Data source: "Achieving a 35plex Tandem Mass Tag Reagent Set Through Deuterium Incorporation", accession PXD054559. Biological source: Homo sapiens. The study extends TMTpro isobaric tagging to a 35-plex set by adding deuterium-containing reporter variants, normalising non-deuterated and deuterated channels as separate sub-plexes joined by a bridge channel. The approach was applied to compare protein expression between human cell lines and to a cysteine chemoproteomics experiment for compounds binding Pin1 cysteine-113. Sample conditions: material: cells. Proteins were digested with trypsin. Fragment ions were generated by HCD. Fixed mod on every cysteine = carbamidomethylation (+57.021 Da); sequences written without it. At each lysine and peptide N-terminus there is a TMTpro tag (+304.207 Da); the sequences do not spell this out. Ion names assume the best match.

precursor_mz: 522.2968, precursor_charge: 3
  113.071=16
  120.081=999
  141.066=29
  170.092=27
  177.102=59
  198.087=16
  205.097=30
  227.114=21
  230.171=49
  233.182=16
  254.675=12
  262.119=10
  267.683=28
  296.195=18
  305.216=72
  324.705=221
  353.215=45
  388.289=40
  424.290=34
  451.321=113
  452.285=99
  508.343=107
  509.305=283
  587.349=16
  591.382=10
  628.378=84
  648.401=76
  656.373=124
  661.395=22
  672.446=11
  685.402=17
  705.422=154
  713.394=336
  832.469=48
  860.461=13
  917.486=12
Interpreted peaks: 451.32 -> y1, 508.34 -> y2, 254.68 -> y2++, 591.38 -> y3, 296.20 -> y3++, 648.40 -> y4, 324.71 -> y4++, 705.42 -> y5, 353.22 -> y5++, 452.29 -> b1, 509.31 -> b2, 656.37 -> b3, 713.39 -> b4, 860.46 -> b5, 917.49 -> b6, 424.29 -> a1, 628.38 -> a3, 685.40 -> a4, 832.47 -> a5, 113.07 -> int. GT[-18.0106]-CO, 141.07 -> int. GT[-18.0106], 177.10 -> int. GF-CO, 198.09 -> int. GGT[-18.0106], 205.10 -> int. GF, 262.12 -> int. GFG, 120.08 -> immonium F, 305.22 -> whole tag
Candidate sequences: {"FGFGFGGT[-18.0106]GK": 0.90}
Modified residues: dehydration on T8
Bond coverage: 9 of 9
Species: Homo sapiens
Observed mass: 1563.869 Da
Residues the ladder does not order: none